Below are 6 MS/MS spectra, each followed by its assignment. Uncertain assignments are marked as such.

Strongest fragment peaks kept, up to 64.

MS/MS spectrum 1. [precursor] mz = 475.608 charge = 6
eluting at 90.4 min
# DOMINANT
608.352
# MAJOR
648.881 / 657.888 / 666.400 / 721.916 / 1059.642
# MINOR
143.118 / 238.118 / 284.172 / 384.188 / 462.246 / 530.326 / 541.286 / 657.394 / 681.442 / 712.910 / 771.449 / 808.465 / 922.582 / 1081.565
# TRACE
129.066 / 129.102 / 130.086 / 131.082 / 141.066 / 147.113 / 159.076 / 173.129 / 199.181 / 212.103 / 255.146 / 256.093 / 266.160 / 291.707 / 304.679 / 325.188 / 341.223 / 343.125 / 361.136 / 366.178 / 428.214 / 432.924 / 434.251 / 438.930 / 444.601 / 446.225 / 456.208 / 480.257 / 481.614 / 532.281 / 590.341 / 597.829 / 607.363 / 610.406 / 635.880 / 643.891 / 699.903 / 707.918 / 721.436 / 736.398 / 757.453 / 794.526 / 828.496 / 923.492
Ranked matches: {"(+57.02)-LLRGLAIQHPGTQVLIGTDSIPNLHK": "65%"}
Fragment assignments: 147.113 y1 +K, 284.172 y2 +H, 608.352 y5 +PNL, 304.679 y5++, 721.436 y6 +I, 808.465 y7 +S, 923.492 y8 +D, 462.246 y8++, 1081.565 y10 +GT, 541.286 y10++, 597.829 y11++ +I, 610.406 b5, 681.442 b6 +A, 341.223 b6++, 794.526 b7 +I, 922.582 b8 +Q, 1059.642 b9 +H, 530.326 b9++, 607.363 b11++ +PG, 657.888 b12++ +T, 438.930 b12+++, 721.916 b13++ +Q, 481.614 b13+++, 771.449 b14++ +V, 129.102 y1-H2O, 130.086 y1-NH3, 266.160 y2-H2O, 532.281 y10-H2O++, 648.881 b12-H2O++, 712.910 b13-H2O++, 143.118 a1, 131.082 internal GT-CO, 141.066 internal GT-H2O, 159.076 internal GT, 212.103 internal PN, 325.188 internal IPN, 361.136 internal GTDS, 384.188 internal PGTQ

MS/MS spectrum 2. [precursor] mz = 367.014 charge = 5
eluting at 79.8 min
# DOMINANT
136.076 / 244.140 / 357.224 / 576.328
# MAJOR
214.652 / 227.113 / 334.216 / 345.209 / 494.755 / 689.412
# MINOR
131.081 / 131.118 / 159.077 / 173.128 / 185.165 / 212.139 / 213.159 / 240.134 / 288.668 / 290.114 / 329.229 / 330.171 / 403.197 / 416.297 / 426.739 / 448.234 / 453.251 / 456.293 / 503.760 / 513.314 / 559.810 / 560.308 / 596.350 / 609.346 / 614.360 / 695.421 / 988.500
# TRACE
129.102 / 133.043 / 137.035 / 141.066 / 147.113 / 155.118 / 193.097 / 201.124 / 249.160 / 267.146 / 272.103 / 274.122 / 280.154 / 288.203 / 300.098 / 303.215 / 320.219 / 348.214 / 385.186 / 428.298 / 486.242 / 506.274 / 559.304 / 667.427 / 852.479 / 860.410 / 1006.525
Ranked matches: not identified

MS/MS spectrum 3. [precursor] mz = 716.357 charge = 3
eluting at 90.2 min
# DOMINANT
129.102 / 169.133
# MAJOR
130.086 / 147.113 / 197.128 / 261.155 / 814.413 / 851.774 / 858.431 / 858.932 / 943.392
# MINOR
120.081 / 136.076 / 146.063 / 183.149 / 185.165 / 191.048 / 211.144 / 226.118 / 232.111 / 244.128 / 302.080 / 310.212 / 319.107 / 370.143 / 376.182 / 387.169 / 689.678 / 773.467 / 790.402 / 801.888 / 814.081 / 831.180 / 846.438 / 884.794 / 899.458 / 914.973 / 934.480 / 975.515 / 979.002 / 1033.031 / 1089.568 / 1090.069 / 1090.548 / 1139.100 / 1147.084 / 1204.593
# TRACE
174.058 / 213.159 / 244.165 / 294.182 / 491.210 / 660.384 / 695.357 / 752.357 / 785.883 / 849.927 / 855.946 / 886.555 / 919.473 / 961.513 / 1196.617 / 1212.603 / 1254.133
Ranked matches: {"(+43.01)-M(+15.99)QILVERFKPYC(+57.02)NFDK": "40%"}
Fragment assignments: 147.113 y1 +K, 943.392 y7, 752.357 y11++, 801.888 y12++ +V, 858.431 y13++ +L, 914.973 y14++ +I, 979.002 y15++ +Q, 191.048 b1 +(+43.01)-M(+15.99), 319.107 b2 +Q, 129.102 y1-H2O, 130.086 y1-NH3, 244.128 y2-H2O, 302.080 b2-NH3, 120.081 imm F, 136.076 imm Y, 858.932 y13++ iso1

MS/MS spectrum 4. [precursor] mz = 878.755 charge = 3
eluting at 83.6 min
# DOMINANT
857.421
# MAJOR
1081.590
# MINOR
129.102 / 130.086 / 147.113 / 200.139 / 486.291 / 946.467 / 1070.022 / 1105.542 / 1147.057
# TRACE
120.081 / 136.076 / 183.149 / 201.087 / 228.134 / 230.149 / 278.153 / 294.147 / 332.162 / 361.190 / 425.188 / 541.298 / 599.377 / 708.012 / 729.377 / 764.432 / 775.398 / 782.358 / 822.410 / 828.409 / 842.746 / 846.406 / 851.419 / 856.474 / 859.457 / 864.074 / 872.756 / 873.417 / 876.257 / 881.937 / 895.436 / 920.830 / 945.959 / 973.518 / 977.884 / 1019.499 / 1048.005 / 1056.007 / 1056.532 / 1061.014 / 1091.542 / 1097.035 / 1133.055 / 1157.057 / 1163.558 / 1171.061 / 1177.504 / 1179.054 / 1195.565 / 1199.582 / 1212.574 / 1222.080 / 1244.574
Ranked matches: {"(+57.02)-GLC(+57.02)TGC(+57.02)SRLDRTEIITFTAM(+15.99)MK": "20%", "(+57.02)-GLC(+57.02)TGC(+57.02)SRLDRTEIITFTAMM(+15.99)K": "15%"}
Fragment assignments (best match): 147.113 y1 +K, 278.153 y2 +M, 425.188 y3 +M(+15.99), 729.377 y12++, 228.134 b2 +(+57.02)-GL, 1177.504 b10, 782.358 b13++ +RTE, 895.436 b15++ +II, 945.959 b16++ +T, 1019.499 b17++ +F, 1070.022 b18++ +T, 1105.542 b19++ +A, 1179.054 b20++ +M(+15.99), 1244.574 b21++ +M, 129.102 y1-H2O, 130.086 y1-NH3, 361.190 y3-CH4SO, 1061.014 b18-H2O++, 200.139 a2, 857.421 p-CH4SO+++, 872.756 p-H2O+++, 120.081 imm F, 946.467 b16++ iso1

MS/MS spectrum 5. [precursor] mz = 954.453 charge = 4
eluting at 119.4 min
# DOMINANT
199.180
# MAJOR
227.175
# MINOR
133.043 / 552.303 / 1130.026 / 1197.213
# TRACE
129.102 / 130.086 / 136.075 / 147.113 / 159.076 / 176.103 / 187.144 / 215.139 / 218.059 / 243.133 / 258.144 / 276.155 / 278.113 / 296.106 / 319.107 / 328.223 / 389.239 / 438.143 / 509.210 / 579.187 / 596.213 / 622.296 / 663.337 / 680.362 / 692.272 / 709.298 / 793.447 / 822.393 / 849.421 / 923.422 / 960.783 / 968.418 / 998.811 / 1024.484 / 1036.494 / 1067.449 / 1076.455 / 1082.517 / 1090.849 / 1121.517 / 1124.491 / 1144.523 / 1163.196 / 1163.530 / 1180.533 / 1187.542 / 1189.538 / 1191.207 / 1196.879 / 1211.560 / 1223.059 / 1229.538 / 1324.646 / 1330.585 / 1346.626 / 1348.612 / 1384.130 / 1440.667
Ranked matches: {"LITGC(+57.02)YNILANHADPNSGLDESILEEC(+57.02)LQYLEK with a sodium ion in place of a proton (+21.982 Da); the site is not settled": "90%"}
Fragment assignments: 147.113 y1 +K, 276.155 y2 +E, 389.239 y3 +L, 552.303 y4 +Y, 680.362 y5 +Q, 793.447 y6 +L, 1082.517 y8 +EC(+57.02), 1211.560 y9 +E, 1324.646 y10 +L, 1024.484 y17++, 1130.026 y19++ +PN, 1187.542 y20++ +D, 1223.059 y21++ +A, 1348.612 y23++ +NH, 1384.130 y24++ +A, 1440.667 y25++ +L, 960.783 y25+++, 1036.494 y27+++ +NI, 1090.849 y28+++ +Y, 1163.196 y30+++ +GC(+57.02), 1196.879 y31+++ +T, 227.175 b2 +LI, 328.223 b3 +T, 1189.538 b22++, 129.102 y1-H2O, 130.086 y1-NH3, 258.144 y2-H2O, 663.337 y5-NH3, 1121.517 y19-NH3++, 1180.533 b22-H2O++, 199.180 a2, 159.076 internal TG, 187.144 internal IT-CO, 215.139 internal IT, 218.059 internal GC(+57.02), 243.133 internal LE, 278.113 internal YN, 319.107 internal TGC(+57.02), 438.143 internal C(+57.02)YN, 133.043 imm C(cam), 136.075 imm Y, 1163.530 y30+++ iso1, 1197.213 y31+++ iso1

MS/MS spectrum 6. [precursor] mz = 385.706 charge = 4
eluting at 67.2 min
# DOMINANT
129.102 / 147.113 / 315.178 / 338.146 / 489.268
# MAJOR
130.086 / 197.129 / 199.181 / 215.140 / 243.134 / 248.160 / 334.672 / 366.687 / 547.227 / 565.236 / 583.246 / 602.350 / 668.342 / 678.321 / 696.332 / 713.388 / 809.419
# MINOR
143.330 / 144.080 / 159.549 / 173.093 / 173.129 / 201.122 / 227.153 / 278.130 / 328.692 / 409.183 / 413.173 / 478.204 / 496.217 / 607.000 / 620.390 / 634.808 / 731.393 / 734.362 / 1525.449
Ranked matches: {"AEHASSLLELAST(-18.01)TK": "55%", "AEHASSLLELAS(-18.01)TTK": "35%"}
Fragment assignments (best match): 147.113 y1 +K, 248.160 y2 +T, 489.268 y5 +AST(-18.01), 602.350 y6 +L, 731.393 y7 +E, 338.146 b3 +AEH, 409.183 b4 +A, 496.217 b5 +S, 583.246 b6 +S, 696.332 b7 +L, 809.419 b8 +L, 129.102 y1-H2O, 130.086 y1-NH3, 713.388 y7-H2O, 478.204 b5-H2O, 565.236 b6-H2O, 678.321 b7-H2O, 173.093 a2, 173.129 internal SL-CO, 201.122 internal SL, 215.140 internal LE-CO, 243.134 internal LE

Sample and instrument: The digestion used trypsin. The instrument in this experiment was Orbitrap Exploris 480; ions were fragmented by HCD.